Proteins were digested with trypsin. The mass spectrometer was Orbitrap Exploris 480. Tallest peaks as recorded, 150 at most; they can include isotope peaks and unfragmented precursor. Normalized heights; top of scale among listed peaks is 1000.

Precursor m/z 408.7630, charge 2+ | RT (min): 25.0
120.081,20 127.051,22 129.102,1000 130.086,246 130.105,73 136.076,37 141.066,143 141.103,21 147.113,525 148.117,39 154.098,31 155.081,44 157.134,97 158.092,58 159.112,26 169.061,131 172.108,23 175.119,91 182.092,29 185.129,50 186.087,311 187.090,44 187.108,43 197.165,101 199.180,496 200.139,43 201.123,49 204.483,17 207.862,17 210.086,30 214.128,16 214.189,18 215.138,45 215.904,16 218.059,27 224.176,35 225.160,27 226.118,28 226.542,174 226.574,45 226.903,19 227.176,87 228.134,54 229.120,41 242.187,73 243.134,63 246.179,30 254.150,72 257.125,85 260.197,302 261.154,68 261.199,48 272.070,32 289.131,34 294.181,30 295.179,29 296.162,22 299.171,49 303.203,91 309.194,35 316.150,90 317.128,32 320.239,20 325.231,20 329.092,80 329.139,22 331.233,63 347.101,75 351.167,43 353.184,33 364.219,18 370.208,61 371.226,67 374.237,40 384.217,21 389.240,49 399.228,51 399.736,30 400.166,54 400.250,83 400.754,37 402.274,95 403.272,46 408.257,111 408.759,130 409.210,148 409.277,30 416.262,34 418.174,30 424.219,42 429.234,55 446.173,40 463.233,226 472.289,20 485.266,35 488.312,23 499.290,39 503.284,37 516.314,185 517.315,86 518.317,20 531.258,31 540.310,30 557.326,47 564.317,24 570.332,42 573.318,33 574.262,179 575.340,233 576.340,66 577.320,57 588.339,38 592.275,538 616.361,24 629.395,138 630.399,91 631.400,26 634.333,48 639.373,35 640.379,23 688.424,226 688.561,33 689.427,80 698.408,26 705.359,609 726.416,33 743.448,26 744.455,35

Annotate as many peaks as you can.
y1+ +K at 147.113, y2+ +L at 260.197, y3+ +E at 389.240, y4+ +V at 488.312, y5+ +S at 575.340, y6+ +L at 688.424, b2+ +KL at 242.187, b5+ +SVE at 557.326, y1-H2O+ at 129.102, y1-NH3+ at 130.086, y3-H2O+ at 371.226, b2-H2O+ at 224.176, b2-NH3+ at 225.160, a2+ at 214.189, precursor-NH3++ at 400.250, int SVE at 316.150, int LSVE at 429.234, y1-H2O+ isotope at 130.105, y1+ isotope at 148.117, y2+ isotope at 261.199, precursor-NH3++ isotope at 400.754, y5+ isotope at 576.340, y6+ isotope at 689.427

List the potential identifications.
  KLSVELK, very strong, 99%
Probably mixed in: ANINAALK, charge 2, m/z 407.74; its peaks: b2+ at 186.087, b3+ at 299.171, y3+ at 331.233, y4+ at 402.274, y5+ at 516.314, y6+ at 629.395